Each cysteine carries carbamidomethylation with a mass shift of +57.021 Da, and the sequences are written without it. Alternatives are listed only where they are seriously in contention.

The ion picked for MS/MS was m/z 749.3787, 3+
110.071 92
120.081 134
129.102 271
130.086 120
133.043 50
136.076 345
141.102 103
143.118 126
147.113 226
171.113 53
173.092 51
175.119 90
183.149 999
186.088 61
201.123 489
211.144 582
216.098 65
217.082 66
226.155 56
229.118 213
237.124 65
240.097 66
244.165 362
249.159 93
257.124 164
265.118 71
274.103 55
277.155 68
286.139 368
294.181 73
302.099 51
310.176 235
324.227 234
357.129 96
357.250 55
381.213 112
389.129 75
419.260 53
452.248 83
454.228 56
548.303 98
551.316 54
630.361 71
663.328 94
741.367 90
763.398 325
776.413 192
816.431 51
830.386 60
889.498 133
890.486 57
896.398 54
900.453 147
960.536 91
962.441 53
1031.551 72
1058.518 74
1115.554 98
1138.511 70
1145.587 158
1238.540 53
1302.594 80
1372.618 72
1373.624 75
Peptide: PILYTASQACLQHPDVAAYK (fairly high, 90%)
Modified residues: only the fixed ones; Formula: C101H156N26O30S; Monoisotopic mass: 2245.1201 Da; Precursor error: -2.6 ppm; Matched intensity: 48%; Bonds covered: 9 of 19; Measured neutral mass: 2245.114 Da; Stretches of unproven order: P1-I2, Y4-Q12, P14-D15
Fragment matches:
110.071 92 Imm-H
120.081 134 ?
129.102 271 y1-H2O
130.086 120 y1-NH3
133.043 50 Imm-C(cam)
136.076 345 Imm-Y
141.102 103 ?
143.118 126 ?
147.113 226 y1
171.113 53 ?
173.092 51 ?
175.119 90 ?
183.149 999 a2
186.088 61 ?
201.123 489 ?
211.144 582 b2
216.098 65 ?
217.082 66 ?
226.155 56 ?
229.118 213 ?
237.124 65 ?
240.097 66 ?
244.165 362 ?
249.159 93 ?
257.124 164 ?
265.118 71 ?
274.103 55 ?
277.155 68 ?
286.139 368 internal-DVA
294.181 73 ?
302.099 51 ?
310.176 235 y2
324.227 234 b3
357.129 96 ?
357.250 55 ?
381.213 112 y3
389.129 75 ?
419.260 53 ?
452.248 83 y4
454.228 56 internal-PDVAA
548.303 98 ?
551.316 54 y5
630.361 71 ?
663.328 94 ?
741.367 90 ?
763.398 325 y7
776.413 192 ?
816.431 51 ?
830.386 60 ?
889.498 133 ?
890.486 57 ?
896.398 54 ?
900.453 147 y8
960.536 91 ?
962.441 53 ?
1031.551 72 ?
1058.518 74 ?
1115.554 98 ?
1138.511 70 ?
1145.587 158 ?
1238.540 53 ?
1302.594 80 ?
1372.618 72 ?
1373.624 75 ?

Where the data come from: Material from Homo sapiens was analysed. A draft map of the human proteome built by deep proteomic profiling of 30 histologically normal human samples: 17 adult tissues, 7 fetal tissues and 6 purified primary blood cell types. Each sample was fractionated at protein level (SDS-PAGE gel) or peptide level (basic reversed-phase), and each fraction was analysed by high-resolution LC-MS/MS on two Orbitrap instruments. Sample conditions: clinical group: histologically normal; time: adult; material: ovary; extract: basic reversed-phase peptide fractionation; method: basic reversed-phase fractionation, LTQ Orbitrap Elite; fraction: 21. Fragmentation | HCD.